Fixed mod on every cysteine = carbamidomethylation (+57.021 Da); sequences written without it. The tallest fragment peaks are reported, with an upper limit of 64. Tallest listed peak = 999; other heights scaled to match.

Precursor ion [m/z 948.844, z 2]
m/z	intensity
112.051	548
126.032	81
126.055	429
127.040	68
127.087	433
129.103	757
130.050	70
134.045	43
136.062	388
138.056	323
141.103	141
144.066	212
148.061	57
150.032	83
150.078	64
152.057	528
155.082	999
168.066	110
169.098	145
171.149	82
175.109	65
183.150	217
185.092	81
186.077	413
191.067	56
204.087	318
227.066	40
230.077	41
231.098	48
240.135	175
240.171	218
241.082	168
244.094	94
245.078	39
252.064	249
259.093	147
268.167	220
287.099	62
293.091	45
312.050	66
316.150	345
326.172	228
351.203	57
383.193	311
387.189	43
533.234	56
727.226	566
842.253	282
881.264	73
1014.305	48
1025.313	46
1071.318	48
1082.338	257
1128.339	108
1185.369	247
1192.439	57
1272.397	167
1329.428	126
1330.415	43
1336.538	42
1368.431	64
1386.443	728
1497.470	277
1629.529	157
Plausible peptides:
#1 GPIDQGGSGGGGDDGGGGGDGGGD plus a sodium ion in place of a proton (+21.982 Da), site not determined | 0.90
From protein: LITAF domain-containing protein (A0A913WYK1)
Residues: 200-223
Protein's organism: Exaiptasia diaphana
Annotated peaks: a2 = 127.087, y1 = 134.045, b2 = 155.082, y2 = 191.067, y3-H2O = 230.077, a3 = 240.171, DQ internal = 244.094, GGD(na) internal = 252.064, b3 = 268.167, y4-H2O = 287.099, PID internal = 326.172, b4 = 383.193, y10 = 727.226, y11 = 842.253, y13 = 1014.305, y14 = 1071.318, y15 = 1128.339, y16 = 1185.369, y17 = 1272.397, y18 = 1329.428, y18 iso1 = 1330.415, y19-H2O = 1368.431, y19 = 1386.443, y20-NH3 = 1497.470, y21 = 1629.529

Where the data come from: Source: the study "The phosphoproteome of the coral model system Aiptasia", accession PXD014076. The sample is from Exaiptasia diaphana. Experimental condition: material: whole anemones; extract: TiO2 phosphopeptide enrichment after high pH fractionation. Proteolysis was carried out with trypsin. Multiply charged fragments may be listed at their singly charged m/z, since the data were charge-deconvoluted.